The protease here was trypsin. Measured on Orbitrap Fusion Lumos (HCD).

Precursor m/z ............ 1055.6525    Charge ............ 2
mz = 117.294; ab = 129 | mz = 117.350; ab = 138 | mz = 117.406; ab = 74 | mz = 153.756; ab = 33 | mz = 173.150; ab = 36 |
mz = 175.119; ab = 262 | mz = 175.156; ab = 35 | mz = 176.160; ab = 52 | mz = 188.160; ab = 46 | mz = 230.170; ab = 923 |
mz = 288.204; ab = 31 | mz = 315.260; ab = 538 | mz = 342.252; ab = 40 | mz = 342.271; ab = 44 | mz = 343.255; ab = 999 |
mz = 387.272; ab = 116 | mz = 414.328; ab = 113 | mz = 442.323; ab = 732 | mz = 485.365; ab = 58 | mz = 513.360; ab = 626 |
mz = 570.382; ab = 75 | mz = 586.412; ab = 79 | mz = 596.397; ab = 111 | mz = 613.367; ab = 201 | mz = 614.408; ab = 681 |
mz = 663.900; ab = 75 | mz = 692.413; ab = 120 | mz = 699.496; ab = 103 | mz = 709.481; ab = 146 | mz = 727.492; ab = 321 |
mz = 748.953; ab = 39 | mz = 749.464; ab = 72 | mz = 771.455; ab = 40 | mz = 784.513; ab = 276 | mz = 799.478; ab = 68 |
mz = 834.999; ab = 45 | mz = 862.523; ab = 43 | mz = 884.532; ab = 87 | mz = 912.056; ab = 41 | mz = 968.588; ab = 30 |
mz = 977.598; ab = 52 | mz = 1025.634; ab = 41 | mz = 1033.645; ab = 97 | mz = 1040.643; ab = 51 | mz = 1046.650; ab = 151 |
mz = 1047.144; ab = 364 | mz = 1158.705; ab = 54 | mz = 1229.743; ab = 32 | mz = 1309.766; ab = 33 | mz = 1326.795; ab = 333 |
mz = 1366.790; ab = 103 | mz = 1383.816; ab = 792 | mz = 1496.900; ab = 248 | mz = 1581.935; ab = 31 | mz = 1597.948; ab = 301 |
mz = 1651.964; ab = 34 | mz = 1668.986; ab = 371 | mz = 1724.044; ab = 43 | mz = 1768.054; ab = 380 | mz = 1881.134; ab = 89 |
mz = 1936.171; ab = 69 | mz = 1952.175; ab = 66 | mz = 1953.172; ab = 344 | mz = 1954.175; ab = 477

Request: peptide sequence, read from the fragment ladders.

The precursor ion (m/z 1055.6525, charge 2+) has a neutral mass of 2109.290 Da.

y-ion series, C-terminus onward, starting at 19.018 (water plus a proton):
y1 175.119: +156.101 = R
y2 288.204: +113.085 = L/I
y3 387.272: +99.068 = V
y5 613.367: +226.095 = tentatively E + P, order unknown
y 1158.705: +545.338 = an unread stretch
y 1229.743: +71.038 = A
y 1326.795: +97.052 = P
y 1383.816: +57.021 = G
y 1496.900: +113.084 = L/I
y 1597.948: +101.048 = T
y 1668.986: +71.038 = A
y 1768.054: +99.068 = V
Intact peptide (MH+) less the final y ion: 342.24 = L/I with the terminal +229.16

b ions read from the N-terminal end; the starting point is a proton (1.007):
b1 343.255: +342.248 = L/I with the terminal +229.16
b2 442.323: +99.068 = V
b3 513.360: +71.037 = A
b4 614.408: +101.048 = T
b5 727.492: +113.084 = L/I
b6 784.513: +57.021 = G
b 1724.044: +939.531 = an unread stretch
From the last b ion up to MH+ less water: 368.24 = an unread stretch

From these steps alone: (tmt)-LVATLGPA[545.338][226.095]VLR. L is written for L/I.

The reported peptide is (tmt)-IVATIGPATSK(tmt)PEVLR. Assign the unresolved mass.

TSK(tmt) weighs 545.338, for the gap of 545.338.
PE weighs 226.095, for the gap of 226.095.
Peptide mass: 2109.293 Da (calculated).

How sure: firm, 99%
Identified fragments:
175.12,y_1
230.17,tag ion
288.20,y_2
315.26,a_1
343.26,b_1
387.27,y_3
414.33,a_2
442.32,b_2
485.37,a_3
513.36,b_3
586.41,a_4
596.40,b_4-18
613.37,y_5
614.41,b_4
663.90,y_10(2+)
692.41,y_11(2+)
699.50,a_5
709.48,b_5-18
727.49,b_5
748.95,y_12(2+)
784.51,b_6
799.48,y_13(2+)
835.00,y_14(2+)
862.52,b_13(2+)
884.53,y_15(2+)
912.06,b_14(2+)
1046.65,precursor-18(2+)
1047.14,precursor-17(2+)
1158.71,y_8
1229.74,y_9
1309.77,y_10-17
1326.80,y_10
1366.79,y_11-17
1383.82,y_11
1496.90,y_12
1597.95,y_13
1651.96,y_14-17
1668.99,y_14
1724.04,b_13
1768.05,y_15